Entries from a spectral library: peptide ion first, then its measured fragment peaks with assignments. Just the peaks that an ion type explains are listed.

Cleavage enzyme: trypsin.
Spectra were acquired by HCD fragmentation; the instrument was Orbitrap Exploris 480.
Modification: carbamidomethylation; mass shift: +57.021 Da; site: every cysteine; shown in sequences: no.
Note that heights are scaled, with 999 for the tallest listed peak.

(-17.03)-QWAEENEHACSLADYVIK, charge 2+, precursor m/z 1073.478
129.102 385 y1-H2O
130.086 295 y1-NH3
136.075 999 imm. Y
147.112 832 y1
201.086 265 internal-AE
260.196 978 y2
359.265 301 y3
369.155 257 b3
498.196 217 b4
522.329 519 y4
637.354 200 y5
870.321 212 b7
1007.382 331 b8
1008.385 340 b8 isotope
1068.542 249 y9
1069.542 323 y9 isotope
1078.416 227 b9
1079.418 285 b9 isotope
1139.575 351 y10
1140.577 470 y10 isotope
1276.634 239 y11
1624.646 331 b14
Probability correct: 99%

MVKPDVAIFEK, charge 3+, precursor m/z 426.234
102.055 167 imm. E
104.053 607 imm. M
120.080 592 imm. F
129.102 999 y1-H2O
147.113 319 y1
203.121 160 a2
423.222 272 y3
536.309 179 y4
589.331 160 y5-H2O
607.343 159 y5
918.486 305 y8
Probability correct: 90%

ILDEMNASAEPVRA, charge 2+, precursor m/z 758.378
199.180 727 a2
227.175 313 b2
229.119 83 internal-LD
245.076 182 internal-DE
246.156 172 y2
342.205 294 b3
358.160 167 internal-LDE
376.117 145 internal-DEM
442.277 631 y4
471.245 176 b4
489.201 114 internal-LDEM
571.321 200 y5
642.357 287 y6
729.388 815 y7
800.425 529 y8
914.468 885 y9
1045.508 485 y10
1174.550 254 y11
1289.578 999 y12
1402.661 132 y13
Probability correct: 99%

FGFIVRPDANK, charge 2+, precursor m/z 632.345
120.081 999 imm. F
129.102 442 y1-H2O
130.086 146 y1-NH3
147.113 281 y1
177.102 81 a2
205.097 192 b2
261.156 111 y2
332.193 177 y3
352.164 271 b3
530.300 185 y9^2+
544.272 107 y5
558.811 155 y10^2+
623.835 118 prec-NH3^2+
700.373 140 y6
720.418 128 b6
782.415 132 y7-NH3
799.441 365 y7
895.499 100 y8-NH3
912.525 255 y8
932.496 320 b8
1003.536 122 b9
1059.594 101 y9
1116.615 170 y10
1117.588 276 b10
Probability correct: 99%